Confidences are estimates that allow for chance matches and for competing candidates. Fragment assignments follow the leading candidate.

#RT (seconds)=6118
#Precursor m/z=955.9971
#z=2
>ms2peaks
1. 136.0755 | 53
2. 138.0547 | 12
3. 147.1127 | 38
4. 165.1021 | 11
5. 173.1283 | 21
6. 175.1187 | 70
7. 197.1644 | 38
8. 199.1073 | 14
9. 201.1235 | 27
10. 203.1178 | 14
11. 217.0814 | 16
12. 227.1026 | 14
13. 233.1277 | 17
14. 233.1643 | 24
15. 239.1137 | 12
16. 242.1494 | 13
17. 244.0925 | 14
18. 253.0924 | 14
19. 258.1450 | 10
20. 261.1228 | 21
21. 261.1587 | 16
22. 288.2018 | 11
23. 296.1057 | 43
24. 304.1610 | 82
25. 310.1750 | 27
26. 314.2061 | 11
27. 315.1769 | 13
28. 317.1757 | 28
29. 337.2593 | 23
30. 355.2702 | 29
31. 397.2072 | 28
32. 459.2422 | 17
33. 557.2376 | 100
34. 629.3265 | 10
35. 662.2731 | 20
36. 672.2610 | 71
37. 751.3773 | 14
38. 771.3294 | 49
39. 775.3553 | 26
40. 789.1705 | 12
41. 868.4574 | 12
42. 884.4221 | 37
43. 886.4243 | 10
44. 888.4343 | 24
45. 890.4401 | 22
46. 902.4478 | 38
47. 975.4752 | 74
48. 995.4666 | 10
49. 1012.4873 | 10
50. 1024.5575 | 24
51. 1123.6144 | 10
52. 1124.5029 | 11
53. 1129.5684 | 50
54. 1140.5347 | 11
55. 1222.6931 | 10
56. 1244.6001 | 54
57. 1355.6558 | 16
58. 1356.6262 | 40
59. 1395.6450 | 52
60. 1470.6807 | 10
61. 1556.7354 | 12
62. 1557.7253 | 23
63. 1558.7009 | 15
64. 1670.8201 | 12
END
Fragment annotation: 136.0755 [imm(Y)]; 147.1127 [y1]; 310.1750 [y2]; 314.2061 [int. LIS]; 337.2593 [b3-18]; 355.2702 [b3]; 397.2072 [y3]; 557.2376 [y4]; 672.2610 [y5]; 771.3294 [y6]; 884.4221 [y7]; 995.4666 [y8-17]; 1012.4873 [y8]; 1123.6144 [b10-17]; 1140.5347 [y9]; 1222.6931 [b11-17]; 1356.6262 [y11]; 1556.7354 [y13]
Call: KLISLSEQQLVDC[Carbamidomethyl]SYK
ID confidence: 0.99
Chemical formula: C83H139N21O28S
Error: -1.2 ppm
Cleavages seen: 11 of 15
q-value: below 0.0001

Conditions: The sample originates from Schistosoma mansoni. Sample conditions: material: male posterior third (back end); time: adult, 45 days after mouse infection; sex: male. Digestion: trypsin.